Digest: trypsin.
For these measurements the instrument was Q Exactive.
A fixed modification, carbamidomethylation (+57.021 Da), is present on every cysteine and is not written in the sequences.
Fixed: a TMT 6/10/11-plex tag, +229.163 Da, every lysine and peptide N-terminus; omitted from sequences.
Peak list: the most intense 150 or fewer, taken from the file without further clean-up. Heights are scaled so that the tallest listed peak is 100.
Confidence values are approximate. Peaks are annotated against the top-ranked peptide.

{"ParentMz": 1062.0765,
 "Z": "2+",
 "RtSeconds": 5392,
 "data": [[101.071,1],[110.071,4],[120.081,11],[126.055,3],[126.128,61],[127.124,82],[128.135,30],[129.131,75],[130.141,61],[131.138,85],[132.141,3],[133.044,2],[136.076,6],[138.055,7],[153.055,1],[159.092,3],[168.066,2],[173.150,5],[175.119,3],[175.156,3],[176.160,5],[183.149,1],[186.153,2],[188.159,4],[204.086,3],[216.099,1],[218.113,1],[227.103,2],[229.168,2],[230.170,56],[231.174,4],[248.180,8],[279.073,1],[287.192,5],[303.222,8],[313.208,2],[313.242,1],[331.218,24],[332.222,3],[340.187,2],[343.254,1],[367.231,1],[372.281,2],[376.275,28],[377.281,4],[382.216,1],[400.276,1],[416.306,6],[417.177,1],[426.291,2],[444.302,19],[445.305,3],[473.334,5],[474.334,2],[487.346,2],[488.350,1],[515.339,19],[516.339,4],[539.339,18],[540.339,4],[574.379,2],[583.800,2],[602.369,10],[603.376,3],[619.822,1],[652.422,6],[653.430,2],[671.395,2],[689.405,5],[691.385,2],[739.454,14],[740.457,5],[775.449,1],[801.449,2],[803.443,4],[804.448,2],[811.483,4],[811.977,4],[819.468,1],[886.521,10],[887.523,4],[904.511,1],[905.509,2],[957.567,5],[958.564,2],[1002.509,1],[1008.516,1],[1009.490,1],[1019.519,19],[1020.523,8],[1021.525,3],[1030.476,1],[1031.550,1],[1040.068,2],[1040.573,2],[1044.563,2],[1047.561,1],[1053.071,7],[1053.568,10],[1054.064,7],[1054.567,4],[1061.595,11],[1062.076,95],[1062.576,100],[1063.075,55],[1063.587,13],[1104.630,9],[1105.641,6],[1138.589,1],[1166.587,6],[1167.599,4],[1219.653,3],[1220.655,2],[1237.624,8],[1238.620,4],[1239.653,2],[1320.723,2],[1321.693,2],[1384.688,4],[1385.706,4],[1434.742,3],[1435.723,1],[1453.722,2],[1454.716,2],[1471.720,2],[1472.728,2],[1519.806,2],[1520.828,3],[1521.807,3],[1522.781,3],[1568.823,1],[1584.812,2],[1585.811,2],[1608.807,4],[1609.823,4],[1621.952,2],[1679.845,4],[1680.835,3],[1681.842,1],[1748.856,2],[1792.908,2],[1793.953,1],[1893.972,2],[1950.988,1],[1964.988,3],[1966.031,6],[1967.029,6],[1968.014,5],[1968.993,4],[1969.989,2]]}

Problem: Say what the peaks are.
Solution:
y1: 376.275
y2: 539.339
y3: 652.422
y4: 739.454
y5: 886.521
y6: 957.567
y7: 1104.630
y8: 1219.653
y10: 1434.742
y12: 1608.807
y13: 1679.845
b1: 331.218
b2: 444.302
b3: 515.339
b4: 602.369
b5: 689.405
b6: 803.443
b8: 1019.519
b9: 1166.587
b10: 1237.624
b11: 1384.688
b12: 1471.720
b13: 1584.812
b2-H2O: 426.291
b5-H2O: 671.395
b12-H2O: 1453.722
a1: 303.222
a2: 416.306
a3: 487.346
a4: 574.379
a6: 775.449
a9: 1138.589
p-H2O++: 1053.071
p-NH3++: 1053.568
p++: 1062.076
internal NT: 216.099
Imm-F: 120.081
Imm-Y: 136.076
intact tag: 230.170
reporter ion: 126.128
reporter ion: 127.124
reporter ion: 128.135
reporter ion: 129.131
reporter ion: 130.141
reporter ion: 131.138
reporter ion iso1: 132.141
intact tag iso1: 231.174
b1 iso1: 332.222
y1 iso1: 377.281
b2 iso1: 445.305
a3 iso1: 488.350
b3 iso1: 516.339
y2 iso1: 540.339
b4 iso1: 603.376
y3 iso1: 653.430
y4 iso1: 740.457
b6 iso1: 804.448
y5 iso1: 887.523
y6 iso1: 958.564
b8 iso1: 1020.523
b8 iso2: 1021.525
p-NH3++ iso1: 1054.064
p-NH3++ iso2: 1054.567
p++ iso1: 1062.576
p++ iso2: 1063.075
y7 iso1: 1105.641
b9 iso1: 1167.599
y8 iso1: 1220.655
b10 iso1: 1238.620
b12-H2O iso1: 1454.716
b12 iso1: 1472.728
b13 iso1: 1585.811
y12 iso1: 1609.823
y13 iso1: 1680.835
y13 iso2: 1681.842

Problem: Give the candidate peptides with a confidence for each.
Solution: TLASSNTDFAFSLYK
Probability correct: 99%

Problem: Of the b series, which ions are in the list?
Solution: b1, b2, b3, b4, b5, b6, b8, b9, b10, b11, b12 and b13.

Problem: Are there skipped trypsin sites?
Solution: No missed sites.

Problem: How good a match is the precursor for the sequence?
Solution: Calculated m/z: 1062.0749; error: +1.5 ppm.

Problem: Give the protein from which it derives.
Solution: Serpin A3-1 (SERPINA3-1, Q9TTE1), residues 42 to 56 (shared; other genes: 6).